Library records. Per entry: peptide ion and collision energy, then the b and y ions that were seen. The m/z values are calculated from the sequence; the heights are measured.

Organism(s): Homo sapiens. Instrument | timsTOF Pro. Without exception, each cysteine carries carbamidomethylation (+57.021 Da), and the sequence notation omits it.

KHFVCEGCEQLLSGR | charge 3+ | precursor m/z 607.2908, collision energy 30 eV
<peaks>
- 319.172	74 (y3)
- 401.189	51 (b6++)
- 413.230	39 (b3)
- 432.257	100 (y4)
- 512.298	53 (b4)
- 545.341	62 (y5)
- 574.237	81 (b9++)
- 654.787	48 (y11++)
- 672.329	36 (b5)
- 673.399	62 (y6)
- 801.371	59 (b6)
- 802.442	53 (y7)
- 858.393	44 (b7)
- 962.472	32 (y8)
- 1018.423	57 (b8)
- 1147.466	38 (b9)
- 1388.609	31 (b11)
- 1407.635	13 (y12)
</peaks>

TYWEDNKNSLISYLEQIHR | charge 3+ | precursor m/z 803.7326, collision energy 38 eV
<peaks>
- 526.228	44 (b8++)
- 569.744	100 (b9++)
- 682.363	52 (y5)
- 695.267	23 (b5)
- 795.447	38 (y6)
- 958.510	40 (y7)
- 992.968	35 (b16++)
- 1045.542	37 (y8)
- 1073.040	51 (y17++)
- 1158.627	9 (y9)
- 1251.564	29 (b10)
- 1472.786	15 (y12)
</peaks>

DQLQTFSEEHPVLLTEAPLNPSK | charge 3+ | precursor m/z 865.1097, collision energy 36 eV
<peaks>
- 244.093	71 (b2)
- 331.198	96 (y3)
- 357.177	45 (b3)
- 363.711	42 (y7++)
- 485.235	28 (b4)
- 558.325	64 (y5)
- 586.283	49 (b5)
- 655.377	62 (y6)
- 689.901	35 (y13++)
- 726.414	39 (y7)
- 733.352	27 (b6)
- 758.430	64 (y14++)
- 762.870	100 (b13++)
- 820.384	22 (b7)
- 822.951	18 (y15++)
- 855.457	51 (y8)
- 869.936	58 (b15++)
- 887.473	39 (y16++)
- 930.989	58 (y17++)
- 956.505	44 (y9)
- 969.976	61 (b17++)
- 1004.523	85 (y18++)
- 1055.047	63 (y19++)
- 1069.589	15 (y10)
- 1075.044	36 (b19++)
- 1119.076	92 (y20++)
- 1132.066	21 (b20++)
- 1175.618	42 (y21++)
- 1182.673	21 (y11)
- 1215.528	33 (b10)
- 1378.794	21 (y13)
- 1411.649	33 (b12)
</peaks>

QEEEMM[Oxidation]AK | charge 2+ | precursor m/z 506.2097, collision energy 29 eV
<peaks>
- 218.150	42 (y2)
- 365.185	43 (y3)
- 496.226	64 (y4)
- 625.268	100 (y5)
- 754.311	40 (y6)
</peaks>

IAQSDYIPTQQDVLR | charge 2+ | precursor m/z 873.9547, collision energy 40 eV
<peaks>
- 288.203	1 (y2)
- 313.187	4 (b3)
- 387.271	7 (y3)
- 400.219	2 (b4)
- 502.298	2 (y4)
- 515.246	6 (b5)
- 630.357	3 (y5)
- 678.309	22 (b6)
- 758.416	5 (y6)
- 791.393	17 (b7)
- 859.463	5 (y7)
- 888.446	1 (b8)
- 956.516	100 (y8)
- 989.494	3 (b9)
- 1069.600	14 (y9)
- 1117.552	1 (b10)
- 1232.663	7 (y10)
- 1245.611	1 (b11)
- 1347.690	1 (y11)
- 1360.638	2 (b12)
- 1434.722	4 (y12)
- 1459.706	2 (b13)
- 1562.781	1 (y13)
- 1572.790	1 (b14)
- 1633.818	1 (y14)
</peaks>